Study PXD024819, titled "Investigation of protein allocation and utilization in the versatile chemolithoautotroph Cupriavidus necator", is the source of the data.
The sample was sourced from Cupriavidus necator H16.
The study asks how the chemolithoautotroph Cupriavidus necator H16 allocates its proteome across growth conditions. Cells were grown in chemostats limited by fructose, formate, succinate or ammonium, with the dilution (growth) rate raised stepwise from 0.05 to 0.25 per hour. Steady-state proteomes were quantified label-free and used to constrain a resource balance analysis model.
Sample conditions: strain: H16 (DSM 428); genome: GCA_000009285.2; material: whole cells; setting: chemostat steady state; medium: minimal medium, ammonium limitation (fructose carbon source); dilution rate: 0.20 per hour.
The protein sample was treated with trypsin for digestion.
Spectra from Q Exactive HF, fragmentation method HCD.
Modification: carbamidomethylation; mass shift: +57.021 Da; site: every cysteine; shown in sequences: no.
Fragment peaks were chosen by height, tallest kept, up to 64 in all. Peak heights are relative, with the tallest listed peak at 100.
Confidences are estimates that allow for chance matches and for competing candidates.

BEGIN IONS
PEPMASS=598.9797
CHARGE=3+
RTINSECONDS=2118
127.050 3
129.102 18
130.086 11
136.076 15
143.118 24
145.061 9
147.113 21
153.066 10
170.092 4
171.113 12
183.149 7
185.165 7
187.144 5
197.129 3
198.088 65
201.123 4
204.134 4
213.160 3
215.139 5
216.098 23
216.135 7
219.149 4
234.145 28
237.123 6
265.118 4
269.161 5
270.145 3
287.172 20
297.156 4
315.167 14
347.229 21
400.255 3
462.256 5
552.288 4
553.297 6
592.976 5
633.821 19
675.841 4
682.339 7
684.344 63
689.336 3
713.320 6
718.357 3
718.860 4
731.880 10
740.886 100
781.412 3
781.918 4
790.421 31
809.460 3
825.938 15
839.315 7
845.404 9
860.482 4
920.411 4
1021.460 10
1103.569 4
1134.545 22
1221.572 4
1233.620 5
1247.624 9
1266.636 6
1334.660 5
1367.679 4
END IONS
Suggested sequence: GSAVLTYQDRELDLSK
Posterior probability: 0.99
Close rivals: none
Modifications: none
Molecular formula: C77H127N21O28
Explained intensity: 80%
From protein: Lysine--tRNA ligase (lysS, Q0KCG3)
Protein positions: 312-327
Order not fixed by the main ion series: G1-S2, Q8-D9, R10-L12
Matched peaks: y12++ 740.886, b3-H2O 198.088, y11++ 684.344, y13++ 790.421, y2 234.145, AV-CO internal 143.118, b3 216.098, y1 147.113, y3 347.229, a4 287.172, y10++ 633.821, y1-H2O 129.102, immonium Y 136.076, y14++ 825.938, b4 315.167, AV internal 171.113, y1-NH3 130.086, y12-H2O++ 731.880, b2 145.061, y2-H2O 216.135, VL-CO internal 185.165, TY-CO internal 237.123, y10 1266.636, y4 462.256, LT internal 215.139, LT-CO internal 187.144, p-H2O+++ 592.976, y9 1103.569, y13-H2O++ isotope 781.918, LS internal 201.123, b4-H2O 297.156, TY internal 265.118, y7 860.482, y11 1367.679, y9++ 552.288, LT-H2O internal 197.129, b2-H2O 127.050, VL internal 213.160, y13-H2O++ 781.412